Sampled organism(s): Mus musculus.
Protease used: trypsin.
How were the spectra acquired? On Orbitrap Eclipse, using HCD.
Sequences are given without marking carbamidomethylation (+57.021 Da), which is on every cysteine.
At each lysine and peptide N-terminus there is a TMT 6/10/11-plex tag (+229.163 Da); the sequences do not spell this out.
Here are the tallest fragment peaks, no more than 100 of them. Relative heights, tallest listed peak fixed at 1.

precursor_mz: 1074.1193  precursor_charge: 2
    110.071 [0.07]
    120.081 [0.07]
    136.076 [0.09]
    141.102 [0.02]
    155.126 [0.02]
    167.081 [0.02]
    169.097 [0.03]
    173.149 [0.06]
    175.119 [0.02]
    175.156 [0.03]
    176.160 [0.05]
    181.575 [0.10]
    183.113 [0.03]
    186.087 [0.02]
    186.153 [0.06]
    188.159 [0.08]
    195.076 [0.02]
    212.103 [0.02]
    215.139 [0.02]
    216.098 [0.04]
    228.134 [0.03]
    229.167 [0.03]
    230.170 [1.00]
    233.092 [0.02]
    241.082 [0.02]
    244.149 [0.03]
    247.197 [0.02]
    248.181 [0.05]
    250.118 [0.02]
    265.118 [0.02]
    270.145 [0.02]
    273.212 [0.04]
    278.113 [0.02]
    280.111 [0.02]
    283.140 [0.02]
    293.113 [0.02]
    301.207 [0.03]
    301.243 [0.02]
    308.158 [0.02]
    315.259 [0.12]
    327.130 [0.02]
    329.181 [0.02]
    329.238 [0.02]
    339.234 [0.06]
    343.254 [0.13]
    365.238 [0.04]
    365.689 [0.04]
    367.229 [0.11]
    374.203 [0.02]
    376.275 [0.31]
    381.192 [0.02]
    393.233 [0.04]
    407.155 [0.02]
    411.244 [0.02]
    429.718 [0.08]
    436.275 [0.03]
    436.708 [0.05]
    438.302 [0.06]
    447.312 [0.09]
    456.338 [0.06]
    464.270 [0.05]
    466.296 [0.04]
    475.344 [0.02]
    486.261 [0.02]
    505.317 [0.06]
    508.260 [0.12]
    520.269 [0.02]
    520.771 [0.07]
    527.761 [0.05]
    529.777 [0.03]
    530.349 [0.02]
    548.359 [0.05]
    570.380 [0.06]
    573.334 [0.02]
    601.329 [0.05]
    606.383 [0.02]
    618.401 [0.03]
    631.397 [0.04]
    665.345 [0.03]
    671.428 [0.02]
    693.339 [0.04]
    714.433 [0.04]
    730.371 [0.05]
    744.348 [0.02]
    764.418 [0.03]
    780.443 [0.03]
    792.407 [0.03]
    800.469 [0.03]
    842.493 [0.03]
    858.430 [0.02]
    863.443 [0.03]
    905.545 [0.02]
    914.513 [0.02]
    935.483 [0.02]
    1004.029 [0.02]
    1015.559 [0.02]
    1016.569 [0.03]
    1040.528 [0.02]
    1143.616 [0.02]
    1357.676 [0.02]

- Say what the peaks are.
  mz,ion
376.275,y1+ +K
505.317,y2+ +E
618.401,y3+ +I
905.545,y6+ +SSI
343.254,b1+ +I
456.338,b2+ +L
570.380,b3+ +N
671.428,b4+ +T
800.469,b5+ +E
914.513,b6+ +N
1015.559,b7+ +T
1143.616,b8+ +Q
315.259,a1+
230.170,cleaved tag

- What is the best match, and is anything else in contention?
  - ILNTENTQVSSIIEK (99%)

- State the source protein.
  Glutamate receptor ionotropic, kainate 2 (Grik2, P39087), residues 281 to 295.

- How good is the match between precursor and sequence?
  From the calculated m/z, 1074.1198, an error of -0.5 ppm follows.

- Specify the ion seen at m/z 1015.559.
  The m/z 1015.559 peak is b7+, meaning the first 7 residues (ILNTENT), charge 1+.

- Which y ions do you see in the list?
  y1, y2, y3 and y6.